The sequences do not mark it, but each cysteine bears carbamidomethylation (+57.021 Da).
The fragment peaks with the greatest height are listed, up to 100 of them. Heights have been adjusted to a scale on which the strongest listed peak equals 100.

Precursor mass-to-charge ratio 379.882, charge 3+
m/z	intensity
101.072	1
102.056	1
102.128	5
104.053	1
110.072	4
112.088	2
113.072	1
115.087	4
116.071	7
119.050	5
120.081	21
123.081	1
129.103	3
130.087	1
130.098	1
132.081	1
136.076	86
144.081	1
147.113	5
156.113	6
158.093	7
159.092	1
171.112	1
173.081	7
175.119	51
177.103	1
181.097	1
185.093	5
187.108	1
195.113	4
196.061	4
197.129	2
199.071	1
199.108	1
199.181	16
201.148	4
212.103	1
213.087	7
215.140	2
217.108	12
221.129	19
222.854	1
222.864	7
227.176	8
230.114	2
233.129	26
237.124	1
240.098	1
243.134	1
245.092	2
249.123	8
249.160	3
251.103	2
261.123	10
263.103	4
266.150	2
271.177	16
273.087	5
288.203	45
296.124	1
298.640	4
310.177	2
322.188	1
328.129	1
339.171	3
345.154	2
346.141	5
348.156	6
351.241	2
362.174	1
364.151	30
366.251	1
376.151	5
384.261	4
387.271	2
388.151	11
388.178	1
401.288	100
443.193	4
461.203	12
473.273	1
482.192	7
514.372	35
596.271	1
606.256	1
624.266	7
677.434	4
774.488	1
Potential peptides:
1) TFDPYIIIR, probability 99%
PTMs: none
Monoisotopic mass: 1136.6230 Da
Matched intensity: 77%
Cleavages seen: 7 of 8
Taxon: Homo sapiens
Order taken from the database: T1-F2
Marked peaks: Imm-R-NH3 at 112.088 | Imm-F at 120.081 | Imm-Y at 136.076 | y_1-NH3 at 158.093 | y_1 at 175.119 | int(DP-CO) at 185.093 | int(II-CO) at 199.181 | y_3++ at 201.148 | int(DP) at 213.087 | a_2 at 221.129 | int(II) at 227.176 | int(PY-CO) at 233.129 | b_2 at 249.123 | int(PY) at 261.123 | int(FD) at 263.103 | y_2-NH3 at 271.177 | y_2 at 288.203 | b_3-H2O at 346.141 | b_3 at 364.151 | int(DPY) at 376.151 | y_3-NH3 at 384.261 | y_3 at 401.288 | b_4-H2O at 443.193 | b_4 at 461.203 | y_4 at 514.372 | a_5 at 596.271 | b_5-H2O at 606.256 | b_5 at 624.266 | y_5 at 677.434 | y_6 at 774.488

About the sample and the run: Species of origin: Homo sapiens. Sample details: material: bladder tissue; method: LC-MS/MS, Q Exactive HF. Digestion protease: trypsin. The technique used to fragment the peptides was HCD.